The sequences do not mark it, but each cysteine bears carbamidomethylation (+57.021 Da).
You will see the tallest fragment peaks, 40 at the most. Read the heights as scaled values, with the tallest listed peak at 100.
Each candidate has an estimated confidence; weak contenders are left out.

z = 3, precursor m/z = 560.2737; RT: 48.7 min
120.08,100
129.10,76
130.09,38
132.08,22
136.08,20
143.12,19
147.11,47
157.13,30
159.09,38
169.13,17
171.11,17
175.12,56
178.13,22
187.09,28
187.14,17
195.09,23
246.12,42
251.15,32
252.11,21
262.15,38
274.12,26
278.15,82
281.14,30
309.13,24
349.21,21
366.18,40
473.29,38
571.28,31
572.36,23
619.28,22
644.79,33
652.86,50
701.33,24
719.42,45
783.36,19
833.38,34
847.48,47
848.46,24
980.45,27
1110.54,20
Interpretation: LGGGHFFDALRDDMK
Match confidence: probable
Modifications: none
Elemental formula: C74H111N21O22S
Calculated mass: 1677.7933 Da
Mass error: +3.5 ppm
Explained intensity: 36%
Bond coverage: 5 of 14
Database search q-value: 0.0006
Protein: FxSxx-COOH system tetratricopeptide repeat protein (fxsT, A0ABY6I2X8)
Position in protein: 148-162
Taxon: Streptomyces peucetius
Precursor neutral mass: 1677.799 Da
Identified fragments: {"147.11": "y1", "278.15": "y2", "1110.54": "y9", "783.36": "y14++", "171.11": "b2", "701.33": "b13++", "129.10": "y1-H2O", "130.09": "y1-NH3", "143.12": "a2", "252.11": "internal GGH", "309.13": "internal GGGH", "120.08": "Imm-F"}

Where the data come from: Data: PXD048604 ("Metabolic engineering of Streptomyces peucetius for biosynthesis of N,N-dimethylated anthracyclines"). Derived from Streptomyces peucetius subsp. caesius. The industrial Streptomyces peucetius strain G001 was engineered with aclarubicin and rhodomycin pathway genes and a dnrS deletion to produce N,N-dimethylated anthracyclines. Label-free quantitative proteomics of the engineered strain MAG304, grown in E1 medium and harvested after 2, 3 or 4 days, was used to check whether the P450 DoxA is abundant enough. Protein cleavage by trypsin. For these measurements the instrument was Q Exactive HF and fragmentation was done by HCD.